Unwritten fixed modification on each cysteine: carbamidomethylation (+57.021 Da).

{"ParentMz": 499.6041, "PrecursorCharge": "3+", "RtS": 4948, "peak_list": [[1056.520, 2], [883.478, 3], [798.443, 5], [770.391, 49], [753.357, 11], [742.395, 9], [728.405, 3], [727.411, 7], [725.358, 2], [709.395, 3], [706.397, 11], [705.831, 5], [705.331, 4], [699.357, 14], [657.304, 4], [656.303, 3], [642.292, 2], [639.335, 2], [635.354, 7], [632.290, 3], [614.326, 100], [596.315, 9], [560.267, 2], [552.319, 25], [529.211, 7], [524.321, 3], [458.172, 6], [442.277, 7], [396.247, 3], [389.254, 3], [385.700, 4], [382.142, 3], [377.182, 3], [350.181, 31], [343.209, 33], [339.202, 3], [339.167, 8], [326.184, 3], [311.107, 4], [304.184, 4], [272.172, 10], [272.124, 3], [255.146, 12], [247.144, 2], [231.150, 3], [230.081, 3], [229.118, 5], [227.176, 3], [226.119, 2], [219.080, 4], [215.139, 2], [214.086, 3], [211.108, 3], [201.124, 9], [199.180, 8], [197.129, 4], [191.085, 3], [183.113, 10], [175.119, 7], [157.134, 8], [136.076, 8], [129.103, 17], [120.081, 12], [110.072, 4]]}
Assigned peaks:
| m/z | ion |
|---|---|
| 175.119 | y1 |
| 272.172 | y2 |
| 343.209 | y3 |
| 442.277 | y4 |
| 614.326 | y6 |
| 727.411 | y7 |
| 798.443 | y8 |
| 389.254 | b3 |
| 552.319 | b4 |
| 699.357 | b5 |
| 350.181 | b5(2+) |
| 770.391 | b6 |
| 385.700 | b6(2+) |
| 883.478 | b7 |
| 255.146 | y2-NH3 |
| 326.184 | y3-NH3 |
| 596.315 | y6-H2O |
| 709.395 | y7-H2O |
| 635.354 | b5-CH4SO |
| 706.397 | b6-CH4SO |
| 377.182 | b6-NH3(2+) |
| 524.321 | a4 |
| 742.395 | a6 |
| 191.085 | internal-M(+15.99)A-CO |
| 201.124 | internal-ID-CO |
| 219.080 | internal-M(+15.99)A |
| 229.118 | internal-ID |
| 272.124 | internal-DGV |
| 311.107 | internal-YM(+15.99) |
| 382.142 | internal-YM(+15.99)A |
| 458.172 | internal-FYM(+15.99) |
| 529.211 | internal-FYM(+15.99)A |
| 120.081 | F immonium |
| 136.076 | Y immonium |
Call: KIFYM(+15.99)AIDGVAPR
Confidence: 0.99
Molecular formula: C69H109N17O18S
Monoisotopic mass: 1495.7857 Da
Precursor mass error: +3.2 ppm
From protein: 5'-3' exoribonuclease 1 (XRN1, P22147)
Precursor neutral mass: 1495.790 Da

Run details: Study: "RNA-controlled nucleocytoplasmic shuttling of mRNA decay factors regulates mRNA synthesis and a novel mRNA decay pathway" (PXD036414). The origin of the sample is Saccharomyces cerevisiae. The sample: treatment: anti-FLAG pull-down (bait Xrn1-FLAG); extract: SDS-PAGE in-gel tryptic digest. The digestion used trypsin. Data were collected with HCD fragmentation on Q Exactive.